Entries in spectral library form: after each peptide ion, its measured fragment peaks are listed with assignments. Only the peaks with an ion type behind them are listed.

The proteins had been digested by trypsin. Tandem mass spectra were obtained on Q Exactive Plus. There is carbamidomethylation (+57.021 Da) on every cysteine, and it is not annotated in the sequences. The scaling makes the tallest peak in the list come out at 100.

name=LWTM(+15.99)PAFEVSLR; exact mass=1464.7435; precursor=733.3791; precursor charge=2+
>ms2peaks
120.080:8% (F immonium)
159.091:7% (W immonium)
175.118:7% (y1)
231.079:2% (int. TM(+15.99)-18)
249.090:9% (int. TM(+15.99))
272.175:11% (a2)
300.170:14% (b2)
375.235:3% (y3)
383.207:7% (b3-18)
401.216:6% (b3)
445.205:3% (int. PAFE)
459.754:3% (y8^2)
474.301:7% (y4)
603.341:5% (y5)
667.823:2% (y11-18^2)
701.377:2% (parent-64^2)
750.413:13% (y6)
821.449:6% (y7)
918.501:100% (y8)
1001.543:9% (y9-64)
1065.532:7% (y9)
1102.588:28% (y10-64)
1166.593:13% (y10)
//
Est. probability: 99%